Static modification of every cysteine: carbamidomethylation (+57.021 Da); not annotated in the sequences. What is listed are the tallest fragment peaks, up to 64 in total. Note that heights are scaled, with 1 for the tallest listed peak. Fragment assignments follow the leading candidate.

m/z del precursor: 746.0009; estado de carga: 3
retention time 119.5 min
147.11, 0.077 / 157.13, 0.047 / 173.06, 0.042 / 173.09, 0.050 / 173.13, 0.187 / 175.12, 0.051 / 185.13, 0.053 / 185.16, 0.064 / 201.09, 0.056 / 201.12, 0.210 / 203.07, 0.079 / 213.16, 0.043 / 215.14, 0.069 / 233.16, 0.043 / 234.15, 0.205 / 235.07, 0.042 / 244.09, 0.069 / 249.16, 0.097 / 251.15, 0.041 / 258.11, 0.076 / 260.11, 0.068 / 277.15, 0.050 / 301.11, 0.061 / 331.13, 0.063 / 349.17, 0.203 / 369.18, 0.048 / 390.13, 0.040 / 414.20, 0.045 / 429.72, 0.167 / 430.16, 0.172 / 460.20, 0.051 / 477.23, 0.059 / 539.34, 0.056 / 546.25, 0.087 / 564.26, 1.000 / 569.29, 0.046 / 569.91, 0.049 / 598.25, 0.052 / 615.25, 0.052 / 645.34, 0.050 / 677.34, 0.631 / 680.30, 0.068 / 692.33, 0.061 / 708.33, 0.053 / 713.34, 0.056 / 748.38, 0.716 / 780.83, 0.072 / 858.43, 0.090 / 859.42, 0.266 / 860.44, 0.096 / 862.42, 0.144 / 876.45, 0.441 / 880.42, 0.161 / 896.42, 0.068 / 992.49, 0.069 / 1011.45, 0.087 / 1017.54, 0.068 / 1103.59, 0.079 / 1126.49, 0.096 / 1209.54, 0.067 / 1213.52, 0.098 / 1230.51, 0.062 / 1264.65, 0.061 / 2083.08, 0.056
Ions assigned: 147.11 -> y1+ | 234.15 -> y2+ | 349.17 -> y3+ | 477.23 -> y4+ | 564.26 -> y5+ | 677.34 -> y6+ | 748.38 -> y7+ | 876.45 -> y8+ | 173.06 -> b2+ | 301.11 -> b3+ | 430.16 -> b4+ | 680.30 -> b6+ | 880.42 -> b8+ | 1011.45 -> b9+ | 1126.49 -> b10+ | 1213.52 -> b11+ | 460.20 -> y4-NH3+ | 546.25 -> y5-H2O+ | 858.43 -> y8-H2O+ | 859.42 -> y8-NH3+ | 429.72 -> y8-H2O++ | 862.42 -> b8-H2O+ | 598.25 -> b11-H2O++ | 157.13 -> internal AI-CO | 173.13 -> internal SL-CO | 185.13 -> internal AI | 201.12 -> internal SL | 203.07 -> internal DS | 235.07 -> internal SM[Oxidation] | 244.09 -> internal DQ | 251.15 -> internal IH | 258.11 -> internal QE | 331.13 -> internal SQD
Proposed peptide: GDQEIHSLMDSM[Oxidation]QAISQDSK (60%) / GDQEIHSLM[Oxidation]DSMQAISQDSK (40%)
The doubt is over which residue is modified.
From protein: Methyl-accepting chemotaxis protein (mcpA, Q6URH8)
Residues: 254-273
Taxon: Bdellovibrio bacteriovorus
Measured neutral mass: 2234.981 Da

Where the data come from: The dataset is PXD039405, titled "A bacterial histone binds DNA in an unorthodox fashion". Sample conditions: organism: Bdellovibrio bacteriovorus; material: cells; extract: whole cell extract; method: Q Exactive, HCD, 120 min gradient. The digestion used trypsin. The fragmentation method was HCD.